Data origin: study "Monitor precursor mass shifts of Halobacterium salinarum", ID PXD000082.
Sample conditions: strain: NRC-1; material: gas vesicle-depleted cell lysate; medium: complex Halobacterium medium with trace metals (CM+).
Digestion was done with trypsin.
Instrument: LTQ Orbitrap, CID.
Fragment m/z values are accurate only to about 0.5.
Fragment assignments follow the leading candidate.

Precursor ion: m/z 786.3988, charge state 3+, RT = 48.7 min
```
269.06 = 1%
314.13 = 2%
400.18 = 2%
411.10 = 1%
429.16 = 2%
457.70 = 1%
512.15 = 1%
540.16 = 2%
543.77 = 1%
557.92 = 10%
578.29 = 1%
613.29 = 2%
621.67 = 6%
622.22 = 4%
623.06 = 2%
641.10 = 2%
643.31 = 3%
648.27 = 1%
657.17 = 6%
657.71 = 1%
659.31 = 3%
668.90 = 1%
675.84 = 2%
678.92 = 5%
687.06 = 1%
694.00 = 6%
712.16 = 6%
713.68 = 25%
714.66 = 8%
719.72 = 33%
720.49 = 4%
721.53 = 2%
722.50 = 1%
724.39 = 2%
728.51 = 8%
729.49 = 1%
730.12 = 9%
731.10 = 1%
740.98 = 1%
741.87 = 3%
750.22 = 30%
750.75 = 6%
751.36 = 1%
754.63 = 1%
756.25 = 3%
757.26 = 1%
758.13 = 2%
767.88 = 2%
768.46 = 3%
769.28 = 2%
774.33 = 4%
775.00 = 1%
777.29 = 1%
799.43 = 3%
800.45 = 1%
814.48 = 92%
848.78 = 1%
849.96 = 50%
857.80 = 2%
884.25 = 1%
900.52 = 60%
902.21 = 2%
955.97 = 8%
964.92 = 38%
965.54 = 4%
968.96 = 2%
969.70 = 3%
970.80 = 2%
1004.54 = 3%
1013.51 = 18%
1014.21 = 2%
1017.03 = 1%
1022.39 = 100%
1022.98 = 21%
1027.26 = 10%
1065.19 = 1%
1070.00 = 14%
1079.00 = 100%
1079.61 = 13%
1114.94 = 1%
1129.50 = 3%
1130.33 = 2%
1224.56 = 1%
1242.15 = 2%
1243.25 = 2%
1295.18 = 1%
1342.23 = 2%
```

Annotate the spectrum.
m/z 643.31: y5+
m/z 678.92: y11++
m/z 728.51: y12++
m/z 814.48: y14++
m/z 849.96: y15++
m/z 900.52: y16++
m/z 964.92: y17++
m/z 1022.39: y18++
m/z 1079.00: y19++
m/z 719.72: y19+++
m/z 314.13: b3+
m/z 429.16: b4+
m/z 730.12: b7+
m/z 1013.51: y18-H2O++
m/z 1070.00: y19-H2O++
m/z 641.10: b6-H2O+
m/z 712.16: b7-H2O+
m/z 1027.26: y8+ or b19++
m/z 731.10: b7+ isotope

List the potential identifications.
SLLDETAGDVIESLDRPELER (very strong, 99%)